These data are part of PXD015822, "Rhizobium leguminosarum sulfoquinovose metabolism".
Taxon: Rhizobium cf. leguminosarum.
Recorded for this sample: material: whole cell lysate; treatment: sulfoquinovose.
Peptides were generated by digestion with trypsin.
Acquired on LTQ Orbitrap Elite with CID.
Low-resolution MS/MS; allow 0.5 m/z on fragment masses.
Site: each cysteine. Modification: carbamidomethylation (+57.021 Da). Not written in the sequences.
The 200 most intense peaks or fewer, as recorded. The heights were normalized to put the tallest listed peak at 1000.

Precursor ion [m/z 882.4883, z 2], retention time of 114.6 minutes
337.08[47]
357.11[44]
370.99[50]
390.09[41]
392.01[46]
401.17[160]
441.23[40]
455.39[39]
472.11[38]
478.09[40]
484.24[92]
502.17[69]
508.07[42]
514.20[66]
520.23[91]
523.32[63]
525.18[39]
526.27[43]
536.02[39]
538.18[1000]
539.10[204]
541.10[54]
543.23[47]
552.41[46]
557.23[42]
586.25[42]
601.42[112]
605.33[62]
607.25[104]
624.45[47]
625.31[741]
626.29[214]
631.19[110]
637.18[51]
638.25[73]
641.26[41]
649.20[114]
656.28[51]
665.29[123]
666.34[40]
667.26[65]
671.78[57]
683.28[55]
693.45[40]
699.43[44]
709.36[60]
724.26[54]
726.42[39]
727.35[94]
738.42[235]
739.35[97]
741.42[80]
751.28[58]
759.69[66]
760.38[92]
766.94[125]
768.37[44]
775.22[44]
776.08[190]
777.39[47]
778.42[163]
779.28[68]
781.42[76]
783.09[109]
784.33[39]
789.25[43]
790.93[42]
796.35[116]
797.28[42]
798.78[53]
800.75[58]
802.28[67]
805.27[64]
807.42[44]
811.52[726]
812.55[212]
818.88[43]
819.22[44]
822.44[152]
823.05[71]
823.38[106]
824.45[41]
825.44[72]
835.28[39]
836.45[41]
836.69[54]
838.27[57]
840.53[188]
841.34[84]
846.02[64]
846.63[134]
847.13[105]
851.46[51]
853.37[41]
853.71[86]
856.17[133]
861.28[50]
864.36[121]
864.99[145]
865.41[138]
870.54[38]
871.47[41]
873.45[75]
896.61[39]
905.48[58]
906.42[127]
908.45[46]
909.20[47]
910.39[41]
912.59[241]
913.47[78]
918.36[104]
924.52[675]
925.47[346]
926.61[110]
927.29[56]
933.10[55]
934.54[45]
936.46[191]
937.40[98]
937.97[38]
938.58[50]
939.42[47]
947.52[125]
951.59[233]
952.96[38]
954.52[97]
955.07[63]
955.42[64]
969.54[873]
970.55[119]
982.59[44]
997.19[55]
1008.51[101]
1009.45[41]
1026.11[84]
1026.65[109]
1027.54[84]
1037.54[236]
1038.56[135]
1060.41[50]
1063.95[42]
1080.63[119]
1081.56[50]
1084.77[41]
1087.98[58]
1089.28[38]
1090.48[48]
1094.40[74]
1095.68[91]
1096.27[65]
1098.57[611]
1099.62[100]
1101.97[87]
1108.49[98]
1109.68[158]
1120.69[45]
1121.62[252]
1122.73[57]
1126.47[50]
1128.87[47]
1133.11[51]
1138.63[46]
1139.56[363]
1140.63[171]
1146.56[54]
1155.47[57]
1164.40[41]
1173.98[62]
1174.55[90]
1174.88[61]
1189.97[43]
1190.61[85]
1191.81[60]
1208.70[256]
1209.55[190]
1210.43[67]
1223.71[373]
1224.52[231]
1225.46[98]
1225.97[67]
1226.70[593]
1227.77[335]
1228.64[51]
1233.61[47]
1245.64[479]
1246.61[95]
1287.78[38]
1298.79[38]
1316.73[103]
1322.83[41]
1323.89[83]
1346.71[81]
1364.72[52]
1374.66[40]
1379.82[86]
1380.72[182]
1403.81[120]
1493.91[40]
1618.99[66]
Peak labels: 441.23: y3 +FFK, 538.18: y4 +P, 625.31: y5 +S, 738.42: y6 +L, 924.52: y7 +W, 1037.54: y8 +I, 1108.49: y9 +A, 1223.71: y10 +D, 1379.82: y12 +GV, 656.28: b7, 727.35: b8 +A, 840.53: b9 +I, 1026.65: b10 +W, 1139.56: b11 +L, 1226.70: b12 +S, 520.23: y4-H2O, 523.32: b6-H2O, 638.25: b7-H2O, 709.36: b8-H2O, 822.44: b9-H2O, 1008.51: b10-H2O, 1121.62: b11-H2O, 1208.70: b12-H2O, 539.10: y4 13C, 626.29: y5 13C, 739.35: y6 13C, 841.34: b9 13C, 925.47: y7 13C, 1009.45: b10-H2O 13C, 1027.54: b10 13C, 1038.56: y8 13C, 1122.73: b11-H2O 13C, 1140.63: b11 13C, 1209.55: b12-H2O 13C, 1224.52: y10 13C, 1227.77: b12 13C
Putative peptide: IASLGVDAIWLSPFFK
Estimated confidence: confident, 99%
Mods: none
Chemical formula: C87H130N18O21
Mass error: -2.1 ppm
Matched intensity: 36%
Backbone bonds with an ion: 9 of 15
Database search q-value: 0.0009
Specificity: one end was not made by the enzyme
Order not shown by the fragments: I1-L4, G5-V6, F14-K16